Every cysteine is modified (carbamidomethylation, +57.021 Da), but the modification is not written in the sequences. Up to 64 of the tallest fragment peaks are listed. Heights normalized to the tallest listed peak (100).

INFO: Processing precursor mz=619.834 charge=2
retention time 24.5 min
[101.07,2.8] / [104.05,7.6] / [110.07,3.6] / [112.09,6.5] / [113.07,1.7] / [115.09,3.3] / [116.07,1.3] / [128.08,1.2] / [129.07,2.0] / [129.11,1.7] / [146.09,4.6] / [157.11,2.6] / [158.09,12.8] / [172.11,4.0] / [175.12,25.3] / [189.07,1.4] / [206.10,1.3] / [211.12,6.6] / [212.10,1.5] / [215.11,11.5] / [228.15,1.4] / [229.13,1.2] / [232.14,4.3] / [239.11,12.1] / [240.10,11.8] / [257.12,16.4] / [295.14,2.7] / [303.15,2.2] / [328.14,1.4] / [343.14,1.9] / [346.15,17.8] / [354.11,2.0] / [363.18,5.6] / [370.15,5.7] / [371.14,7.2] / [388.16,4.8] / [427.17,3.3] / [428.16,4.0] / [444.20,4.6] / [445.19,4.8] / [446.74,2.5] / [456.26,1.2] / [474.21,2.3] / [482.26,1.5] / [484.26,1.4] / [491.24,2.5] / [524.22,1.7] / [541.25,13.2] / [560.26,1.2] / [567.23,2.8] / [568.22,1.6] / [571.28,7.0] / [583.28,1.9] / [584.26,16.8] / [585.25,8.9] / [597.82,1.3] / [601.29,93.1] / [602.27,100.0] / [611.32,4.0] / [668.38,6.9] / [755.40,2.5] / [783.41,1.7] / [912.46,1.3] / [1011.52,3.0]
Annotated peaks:
  175.12 y1 +R
  484.26 y4 +HAT
  668.38 y6 +AL
  783.41 y7 +D
  912.46 y8 +E
  1011.52 y9 +V
  228.15 b2 +AR
  571.28 b5 +VED
  755.40 b7 +AL
  446.74 b8^2 +H
  482.26 b9^2 +A
  157.11 y1-H2O
  158.09 y1-NH3
  211.12 b2-NH3
  611.32 prec-NH3^2
  110.07 imm(H)
  112.09 imm(R-NH3)
  129.11 imm(R)
Likeliest peptide: ARVEDALHATR (high)
Modified residues: none
Monoisotopic mass: 1237.6527 Da
Backbone bonds with an ion: 8 of 10
Stretches of unproven order: A1-R2, A6-L7

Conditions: The protein sample was treated with trypsin for digestion. The spectra come from Q Exactive HF, and fragmentation was by HCD.